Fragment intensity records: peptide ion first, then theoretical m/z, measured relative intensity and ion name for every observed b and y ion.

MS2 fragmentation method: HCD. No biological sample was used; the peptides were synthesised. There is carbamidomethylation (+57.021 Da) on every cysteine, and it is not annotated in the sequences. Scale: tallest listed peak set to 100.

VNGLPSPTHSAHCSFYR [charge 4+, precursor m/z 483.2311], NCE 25
136.074 2 imm Y
175.119 3 y1
214.119 8 b2
271.140 11 b3
384.224 2 b4
454.872 12 y11^3
483.882 2 y12^3
514.224 3 y8^2
516.233 100 y13^3
553.928 3 y14^3
572.283 3 y4
572.935 3 y15^3
582.754 7 y9^2
610.950 2 y16^3
633.278 3 y10^2
681.804 45 y11^2
725.320 21 y12^2
732.313 3 y5
773.846 71 y13^2

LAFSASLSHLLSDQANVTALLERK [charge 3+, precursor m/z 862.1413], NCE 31
147.113 15 y1
185.128 44 b2
332.197 12 b3
415.758 15 y7^2
545.341 18 y4
658.425 45 y5
729.462 15 y6
830.509 100 y7
929.578 41 y8
948.021 39 y17^2
1027.557 12 b10
1043.621 39 y9
1048.079 44 y19^2
1127.114 65 y21^2
1140.641 19 b11
1200.648 72 y22^2
1444.775 17 y13

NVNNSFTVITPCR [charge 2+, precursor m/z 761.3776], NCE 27
214.119 31 b2
432.202 70 y3
442.204 13 b4
529.237 14 b5
533.250 100 y4
646.334 66 y5
654.822 14 y11^2
745.403 38 y6
777.353 12 b7
846.450 71 y7
876.421 10 b8
989.505 12 b9
993.519 46 y8
1080.551 40 y9
1194.594 26 y10
1308.636 64 y11

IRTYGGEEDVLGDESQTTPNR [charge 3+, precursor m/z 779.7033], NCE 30
175.119 11 y1
270.192 4 b2
289.162 4 y2
386.215 93 y3
453.719 8 b8^2
487.262 38 y4
511.233 45 b9^2
534.303 7 b4
560.767 8 b10^2
588.310 46 y5
609.291 10 y11^2
648.346 7 b6
716.369 24 y6
767.855 4 b14^2
777.389 18 b7
780.860 27 y14^2
803.401 48 y7
906.432 12 b8
932.443 19 y8
1021.458 100 b9
1047.470 21 y9
1104.492 90 y10
1120.527 68 b10
1217.576 30 y11
1233.611 22 b11
1290.632 6 b12
1405.659 6 b13
1534.702 4 b14

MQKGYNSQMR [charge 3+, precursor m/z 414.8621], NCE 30
175.119 35 y1
260.106 12 b2
306.159 53 y2
434.218 51 y3
445.223 4 b4
492.240 33 y8^2
521.250 100 y4
556.269 9 y9^2
608.286 10 b5
635.293 45 y5
798.356 17 y6
855.378 72 y7

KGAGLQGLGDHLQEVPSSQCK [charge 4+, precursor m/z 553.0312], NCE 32
147.113 5 y1
186.124 1 b2
257.161 1 b3
278.166 4 b6^2
306.677 3 b7^2
307.143 8 y2
314.182 3 b4
353.663 52 y6^2
427.266 11 b5
435.202 3 y3
468.913 2 b14^3
517.773 14 b11^2
522.234 9 y4
555.325 2 b6
574.315 13 b12^2
609.266 22 y5
612.346 11 b7
638.344 43 b13^2
694.341 10 y20^3
702.865 100 b14^2
706.319 83 y6
742.844 2 y13^2
752.399 12 b15^2
805.387 2 y7
827.896 6 y15^2
897.479 3 b10
1034.538 3 b11
1147.622 3 b12

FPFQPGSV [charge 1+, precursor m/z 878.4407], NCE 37
118.086 3 y1
205.118 10 y2
245.128 100 b2
359.193 31 y4
392.197 27 b3
520.255 19 b4
617.308 1 b5
731.372 1 y7

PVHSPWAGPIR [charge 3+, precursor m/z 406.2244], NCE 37
167.597 3 b3^2
175.119 49 y1
193.132 19 y3^2
197.128 5 b2
211.113 4 b4^2
221.642 3 y4^2
259.640 3 b5^2
288.203 22 y2
334.187 16 b3
352.679 6 b6^2
385.256 30 y3
388.198 1 b7^2
398.727 1 y7^2
421.219 22 b4
442.277 91 y4
513.314 100 y5
518.272 7 b5
699.394 14 y6
704.352 3 b6
796.446 4 y7
883.478 2 y8

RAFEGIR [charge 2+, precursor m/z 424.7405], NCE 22
175.119 100 y1
228.146 2 b2
281.143 2 b5^2
288.203 7 y2
345.224 92 y3
375.214 7 b3
474.267 2 y4
504.257 92 b4
561.278 41 b5
621.336 17 y5
674.362 93 b6
692.373 46 y6

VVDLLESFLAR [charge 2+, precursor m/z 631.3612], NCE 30
175.119 12 y1
199.144 28 b2
246.156 8 y2
314.171 72 b3
359.240 7 y3
427.255 17 b4
506.309 7 y4
593.341 37 y5
722.383 81 y6
835.467 72 y7
948.551 19 y8
1063.578 100 y9
1162.647 9 y10